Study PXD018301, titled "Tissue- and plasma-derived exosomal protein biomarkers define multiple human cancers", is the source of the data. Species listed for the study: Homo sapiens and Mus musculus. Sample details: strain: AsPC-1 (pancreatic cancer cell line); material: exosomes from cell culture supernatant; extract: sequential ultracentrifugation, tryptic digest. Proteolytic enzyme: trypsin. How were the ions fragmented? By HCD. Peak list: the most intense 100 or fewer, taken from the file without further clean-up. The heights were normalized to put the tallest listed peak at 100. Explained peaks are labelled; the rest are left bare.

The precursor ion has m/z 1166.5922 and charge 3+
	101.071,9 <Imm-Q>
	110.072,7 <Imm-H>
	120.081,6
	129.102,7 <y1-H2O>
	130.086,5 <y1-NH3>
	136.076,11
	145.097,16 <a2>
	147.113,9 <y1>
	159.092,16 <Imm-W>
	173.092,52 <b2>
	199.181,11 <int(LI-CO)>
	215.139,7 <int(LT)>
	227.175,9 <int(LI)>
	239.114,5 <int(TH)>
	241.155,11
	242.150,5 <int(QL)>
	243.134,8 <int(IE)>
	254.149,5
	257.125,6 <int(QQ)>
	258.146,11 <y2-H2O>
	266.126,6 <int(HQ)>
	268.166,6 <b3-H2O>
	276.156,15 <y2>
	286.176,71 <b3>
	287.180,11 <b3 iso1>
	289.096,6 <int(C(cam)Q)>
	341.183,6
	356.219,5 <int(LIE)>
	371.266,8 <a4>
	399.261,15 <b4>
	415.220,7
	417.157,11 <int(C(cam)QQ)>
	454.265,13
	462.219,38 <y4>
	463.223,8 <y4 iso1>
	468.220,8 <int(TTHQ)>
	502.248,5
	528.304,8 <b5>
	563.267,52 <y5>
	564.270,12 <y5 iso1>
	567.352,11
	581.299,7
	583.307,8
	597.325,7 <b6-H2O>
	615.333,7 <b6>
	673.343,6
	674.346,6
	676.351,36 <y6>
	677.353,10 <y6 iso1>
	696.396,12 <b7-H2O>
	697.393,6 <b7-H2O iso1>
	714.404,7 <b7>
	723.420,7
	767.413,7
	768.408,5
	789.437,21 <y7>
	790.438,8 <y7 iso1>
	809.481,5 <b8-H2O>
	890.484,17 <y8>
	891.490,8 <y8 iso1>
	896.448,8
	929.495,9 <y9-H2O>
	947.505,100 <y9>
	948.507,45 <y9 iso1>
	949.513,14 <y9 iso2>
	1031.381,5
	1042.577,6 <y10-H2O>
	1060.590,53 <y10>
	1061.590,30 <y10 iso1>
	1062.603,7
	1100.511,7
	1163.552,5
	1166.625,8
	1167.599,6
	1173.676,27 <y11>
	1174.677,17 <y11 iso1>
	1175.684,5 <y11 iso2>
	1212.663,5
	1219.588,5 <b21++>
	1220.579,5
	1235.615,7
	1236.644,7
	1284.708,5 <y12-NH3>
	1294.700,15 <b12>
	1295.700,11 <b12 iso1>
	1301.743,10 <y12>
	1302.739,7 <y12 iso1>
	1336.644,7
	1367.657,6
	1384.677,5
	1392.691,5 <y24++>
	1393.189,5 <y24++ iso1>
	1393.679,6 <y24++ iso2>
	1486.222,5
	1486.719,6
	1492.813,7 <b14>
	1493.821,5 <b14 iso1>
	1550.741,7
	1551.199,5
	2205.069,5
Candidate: TALIESVLTTHQPTWDDC(cam)QQLLGTLLTGEEK (very high)
Elemental formula: C152H245N39O53S
Monoisotopic mass: 3496.7396 Da
Mass error: +4.3 ppm
Explained intensity: 81%
Bonds covered: 19 of 30
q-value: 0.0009
Order not fixed by the main ion series: T1-A2, L8-Q12, P13-T14, W15-Q19, G28-E29